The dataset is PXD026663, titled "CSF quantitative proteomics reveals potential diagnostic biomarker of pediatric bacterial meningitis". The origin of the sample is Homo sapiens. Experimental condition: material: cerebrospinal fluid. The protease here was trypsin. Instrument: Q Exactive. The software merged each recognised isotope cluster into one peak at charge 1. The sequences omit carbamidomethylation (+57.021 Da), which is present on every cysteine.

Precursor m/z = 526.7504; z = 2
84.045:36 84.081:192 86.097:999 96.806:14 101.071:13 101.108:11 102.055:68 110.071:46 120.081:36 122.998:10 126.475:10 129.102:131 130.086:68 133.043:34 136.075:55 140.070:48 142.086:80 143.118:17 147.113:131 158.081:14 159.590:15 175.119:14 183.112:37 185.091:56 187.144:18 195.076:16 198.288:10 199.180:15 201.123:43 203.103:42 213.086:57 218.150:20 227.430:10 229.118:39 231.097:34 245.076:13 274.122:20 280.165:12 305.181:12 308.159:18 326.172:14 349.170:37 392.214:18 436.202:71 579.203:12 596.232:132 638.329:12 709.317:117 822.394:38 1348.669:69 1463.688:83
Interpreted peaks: y1 = 147.11, y3 = 349.17, y4 = 436.20, y5 = 596.23, y6 = 709.32, y7 = 822.39, b2 = 231.10, y1-H2O = 129.10, y1-NH3 = 130.09, y5-NH3 = 579.20, b2-H2O = 213.09, b3-H2O = 326.17, a1 = 102.06, a2 = 203.10, LC internal = 274.12, E-H2O immonium = 84.05, K-NH3 immonium = 84.08, L/I immonium = 86.10, K immonium = 101.11, C(cam) immonium = 133.04
Best candidate: ETILCSSDK (99%)
PTMs: only the fixed ones
Formula: C42H73N11O18S
Monoisotopic mass: 1051.4856 Da
Precursor mass error: +0.6 ppm
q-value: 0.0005
Protein match: Calsyntenin-1 (CLSTN1, O94985)
Location: 402-410
Measured neutral mass: 1051.486 Da